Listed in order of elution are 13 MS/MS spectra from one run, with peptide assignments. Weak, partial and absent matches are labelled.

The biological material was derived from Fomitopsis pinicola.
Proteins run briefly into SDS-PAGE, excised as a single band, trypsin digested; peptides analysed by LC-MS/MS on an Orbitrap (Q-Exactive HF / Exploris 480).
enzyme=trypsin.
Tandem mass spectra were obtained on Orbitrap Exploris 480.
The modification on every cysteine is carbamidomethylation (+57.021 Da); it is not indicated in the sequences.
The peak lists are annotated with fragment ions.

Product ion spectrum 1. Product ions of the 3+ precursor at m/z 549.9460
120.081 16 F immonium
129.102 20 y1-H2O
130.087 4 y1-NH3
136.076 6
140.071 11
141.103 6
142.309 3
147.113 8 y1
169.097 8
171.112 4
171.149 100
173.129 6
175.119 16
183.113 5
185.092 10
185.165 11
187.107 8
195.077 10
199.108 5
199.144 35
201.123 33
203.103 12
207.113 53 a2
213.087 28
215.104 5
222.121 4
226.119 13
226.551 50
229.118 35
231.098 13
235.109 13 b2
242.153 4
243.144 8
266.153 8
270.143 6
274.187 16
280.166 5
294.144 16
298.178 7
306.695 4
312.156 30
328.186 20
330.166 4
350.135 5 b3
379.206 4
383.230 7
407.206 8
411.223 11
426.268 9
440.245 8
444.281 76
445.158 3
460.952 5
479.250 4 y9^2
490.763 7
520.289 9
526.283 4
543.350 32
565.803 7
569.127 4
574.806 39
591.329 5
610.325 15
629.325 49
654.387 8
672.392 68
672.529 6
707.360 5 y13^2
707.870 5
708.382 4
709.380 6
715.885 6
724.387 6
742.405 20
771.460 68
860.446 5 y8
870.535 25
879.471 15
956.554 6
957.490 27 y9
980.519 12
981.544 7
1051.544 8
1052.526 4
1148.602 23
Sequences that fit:
* SFDVNKPGAEVDELK, probable, 90%
Calculated monoisotopic mass: 1646.8152 Da | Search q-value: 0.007 | Observed mass: 1646.816 Da | Residues the ladder does not order: S1-F2, V4-K6, G8-L14
Probable co-eluting peptide: VVEVAPATHLPEEVR (3+, m/z 549.30): y1 175.119, b2 199.144, y2 274.187, b3 328.186, y5 629.325, y6 742.405, y7 879.471, y8 980.519, y10 1148.602

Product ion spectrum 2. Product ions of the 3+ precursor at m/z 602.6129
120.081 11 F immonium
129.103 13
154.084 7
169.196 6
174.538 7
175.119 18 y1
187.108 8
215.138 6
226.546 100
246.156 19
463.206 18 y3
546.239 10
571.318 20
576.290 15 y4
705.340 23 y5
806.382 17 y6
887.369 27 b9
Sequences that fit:
* NTHGFSGADLTEICQR, probable, 90%
Calculated monoisotopic mass: 1804.8162 Da | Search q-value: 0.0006 | Observed mass: 1804.817 Da | Residues the ladder does not order: N1-D9, C14-Q15

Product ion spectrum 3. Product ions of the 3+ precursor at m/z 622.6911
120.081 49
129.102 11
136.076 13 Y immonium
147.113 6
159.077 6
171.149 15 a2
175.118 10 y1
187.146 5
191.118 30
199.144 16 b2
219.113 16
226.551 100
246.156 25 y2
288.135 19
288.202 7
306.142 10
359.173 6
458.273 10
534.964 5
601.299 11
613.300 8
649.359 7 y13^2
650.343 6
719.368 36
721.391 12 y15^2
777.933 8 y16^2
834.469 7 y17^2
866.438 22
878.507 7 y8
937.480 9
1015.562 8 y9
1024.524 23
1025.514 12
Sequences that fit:
* VVIIGSGPAGHTAAIYLAR, probable, 90%
Calculated monoisotopic mass: 1865.0523 Da | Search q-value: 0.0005 | Observed mass: 1865.051 Da | Residues the ladder does not order: G5-S6, G7-G10, T12-L17

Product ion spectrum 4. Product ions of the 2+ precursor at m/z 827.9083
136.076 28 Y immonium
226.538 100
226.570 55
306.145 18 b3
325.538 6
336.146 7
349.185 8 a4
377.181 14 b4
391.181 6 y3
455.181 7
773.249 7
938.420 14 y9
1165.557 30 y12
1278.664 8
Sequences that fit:
* AAYALGGLGSGFAQDEK, probable, 90%
Calculated monoisotopic mass: 1653.7999 Da | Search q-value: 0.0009 | Observed mass: 1653.802 Da | Residues the ladder does not order: A1-Y3, G6-L8, G9-Q14, D15-K17

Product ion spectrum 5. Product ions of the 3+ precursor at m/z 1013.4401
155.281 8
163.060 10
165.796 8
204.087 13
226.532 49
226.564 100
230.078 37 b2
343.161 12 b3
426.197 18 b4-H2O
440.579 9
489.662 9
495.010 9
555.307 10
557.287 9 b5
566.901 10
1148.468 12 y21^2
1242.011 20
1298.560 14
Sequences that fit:
* DNLTLWTSDMQESDKPGEKEDEAAAEE, uncertain, 60%
Observed mass: 3037.298 Da

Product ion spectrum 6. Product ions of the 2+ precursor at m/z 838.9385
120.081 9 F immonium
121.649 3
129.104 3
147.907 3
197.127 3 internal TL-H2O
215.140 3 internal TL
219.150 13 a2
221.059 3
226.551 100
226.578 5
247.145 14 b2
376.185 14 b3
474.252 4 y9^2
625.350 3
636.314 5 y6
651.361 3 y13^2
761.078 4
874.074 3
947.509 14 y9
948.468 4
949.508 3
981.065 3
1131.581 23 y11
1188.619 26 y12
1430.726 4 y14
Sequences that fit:
* FVEIGPSPTLTGMATR, probable, 90%
Calculated monoisotopic mass: 1675.8603 Da | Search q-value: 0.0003 | Observed mass: 1675.862 Da | Residues the ladder does not order: F1-V2, P6-S7, P8-L10, T11-R16

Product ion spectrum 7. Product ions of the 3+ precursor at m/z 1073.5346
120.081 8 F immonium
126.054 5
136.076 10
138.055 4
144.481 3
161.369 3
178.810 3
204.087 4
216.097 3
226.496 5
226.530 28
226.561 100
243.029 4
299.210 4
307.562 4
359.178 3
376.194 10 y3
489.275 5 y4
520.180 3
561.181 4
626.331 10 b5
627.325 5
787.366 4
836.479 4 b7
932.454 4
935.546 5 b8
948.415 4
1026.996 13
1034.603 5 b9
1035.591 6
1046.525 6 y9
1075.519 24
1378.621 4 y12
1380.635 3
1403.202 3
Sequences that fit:
* LLDHFPLVVFQTGSGTQSNMNTNEVISNR, probable, 90%
Calculated monoisotopic mass: 3217.5826 Da | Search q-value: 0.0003 | Observed mass: 3217.582 Da | Residues the ladder does not order: L1-F5, P6-L7, F10-Q17, S18-M20, N21-V25, S27-R29

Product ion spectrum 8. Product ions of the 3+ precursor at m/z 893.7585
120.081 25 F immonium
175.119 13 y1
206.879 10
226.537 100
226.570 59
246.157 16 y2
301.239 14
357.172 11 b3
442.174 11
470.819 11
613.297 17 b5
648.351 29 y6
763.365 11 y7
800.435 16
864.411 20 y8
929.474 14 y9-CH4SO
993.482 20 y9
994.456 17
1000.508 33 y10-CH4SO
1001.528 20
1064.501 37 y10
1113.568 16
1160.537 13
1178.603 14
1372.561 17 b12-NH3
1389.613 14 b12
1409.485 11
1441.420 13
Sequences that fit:
* IENQQGVDNFDEILAETDGVM(ox)VAR, probable, 90%
Calculated monoisotopic mass: 2678.2494 Da | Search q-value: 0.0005 | Observed mass: 2678.254 Da | Residues the ladder does not order: I1-N3, G6-E12, G19-V22

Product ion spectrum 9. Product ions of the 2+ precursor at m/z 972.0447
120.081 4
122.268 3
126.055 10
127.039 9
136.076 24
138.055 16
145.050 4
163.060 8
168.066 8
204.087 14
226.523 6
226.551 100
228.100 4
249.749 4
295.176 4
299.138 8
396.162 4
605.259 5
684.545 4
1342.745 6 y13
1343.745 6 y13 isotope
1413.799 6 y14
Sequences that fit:
* VLGM(ox)IAGGTGITPMLQVIR, uncertain, 60%
Observed mass: 1942.075 Da

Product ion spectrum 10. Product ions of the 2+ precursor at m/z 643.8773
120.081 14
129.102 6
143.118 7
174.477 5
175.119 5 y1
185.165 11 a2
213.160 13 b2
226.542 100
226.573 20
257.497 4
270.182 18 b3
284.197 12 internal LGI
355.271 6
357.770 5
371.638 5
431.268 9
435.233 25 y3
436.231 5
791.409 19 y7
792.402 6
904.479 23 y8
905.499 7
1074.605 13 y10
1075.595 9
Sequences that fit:
* VLGILGALDPYR, secure, 99%
Calculated monoisotopic mass: 1285.7394 Da | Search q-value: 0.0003 | Observed mass: 1285.740 Da | Residues the ladder does not order: V1-L2, G6-D9, P10-Y11

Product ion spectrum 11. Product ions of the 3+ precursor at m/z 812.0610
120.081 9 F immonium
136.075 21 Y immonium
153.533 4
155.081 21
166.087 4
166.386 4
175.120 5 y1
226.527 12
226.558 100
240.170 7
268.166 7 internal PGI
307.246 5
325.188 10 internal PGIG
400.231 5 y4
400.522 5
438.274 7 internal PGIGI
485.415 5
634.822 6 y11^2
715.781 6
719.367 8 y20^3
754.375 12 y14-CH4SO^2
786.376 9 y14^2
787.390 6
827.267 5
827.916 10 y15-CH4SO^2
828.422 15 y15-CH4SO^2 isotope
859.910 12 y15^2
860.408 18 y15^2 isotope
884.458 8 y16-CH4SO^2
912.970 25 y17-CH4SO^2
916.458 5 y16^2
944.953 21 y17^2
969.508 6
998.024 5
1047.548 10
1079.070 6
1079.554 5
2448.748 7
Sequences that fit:
* YDPGIGIFGMDFYVVM(ox)GRPGAR, favoured, 75%
* YDPGIGIFGM(ox)DFYVVMGRPGAR, outside chance, 15%
Localization is not certain.
Observed mass: 2433.161 Da

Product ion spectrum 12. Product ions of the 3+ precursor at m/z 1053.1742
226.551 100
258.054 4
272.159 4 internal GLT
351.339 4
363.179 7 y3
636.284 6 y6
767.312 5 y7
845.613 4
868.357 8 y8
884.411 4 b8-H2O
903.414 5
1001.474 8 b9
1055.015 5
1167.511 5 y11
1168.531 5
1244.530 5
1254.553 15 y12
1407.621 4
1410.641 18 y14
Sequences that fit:
* EGCKQEGLVGLTFNTIGVSDAITMGTDGMR, probable, 90%
Calculated monoisotopic mass: 3156.4890 Da | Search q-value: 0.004 | Observed mass: 3156.501 Da | Residues the ladder does not order: E1-V9, G10-I16, G17-V18, D20-I22, G25-D27, G28-R30

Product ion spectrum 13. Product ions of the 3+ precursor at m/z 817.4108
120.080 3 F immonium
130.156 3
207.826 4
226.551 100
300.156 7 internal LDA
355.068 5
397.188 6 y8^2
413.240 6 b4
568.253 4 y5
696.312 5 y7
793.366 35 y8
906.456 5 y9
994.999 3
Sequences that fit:
* ILDALFPCVQGGTTAIPGAFGCGK, uncertain, 60%
Observed mass: 2449.211 Da